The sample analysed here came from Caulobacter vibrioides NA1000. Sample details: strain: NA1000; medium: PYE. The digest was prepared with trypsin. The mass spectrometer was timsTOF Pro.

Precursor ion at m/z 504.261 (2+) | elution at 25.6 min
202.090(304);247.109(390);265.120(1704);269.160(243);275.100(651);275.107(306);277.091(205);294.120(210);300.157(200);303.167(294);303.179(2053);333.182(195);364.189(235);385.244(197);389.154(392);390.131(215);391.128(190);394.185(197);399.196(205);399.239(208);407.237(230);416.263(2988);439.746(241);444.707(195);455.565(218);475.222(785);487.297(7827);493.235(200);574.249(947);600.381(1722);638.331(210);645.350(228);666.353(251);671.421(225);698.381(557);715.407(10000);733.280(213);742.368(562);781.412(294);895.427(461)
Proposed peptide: EYN[Deamidated]LALGAR
Match confidence: near certain
Elemental formula: C44H70N12O15
Calculated mass: 1006.5084 Da
Matched intensity: 79%
Bonds covered: 6 of 8
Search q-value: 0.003
Taxon: Caulobacter vibrioides
Measured neutral mass: 1006.507 Da
Annotation: y3 at 303.179, y4 at 416.263, y5 at 487.297, y6 at 600.381, y7 at 715.407, y8++ at 439.746, y4-NH3 at 399.239, y7-NH3 at 698.381, b2-H2O at 275.100, b3-H2O at 390.131, b5-H2O at 574.249, a2 at 265.120, internal N[Deamidated]LA at 300.157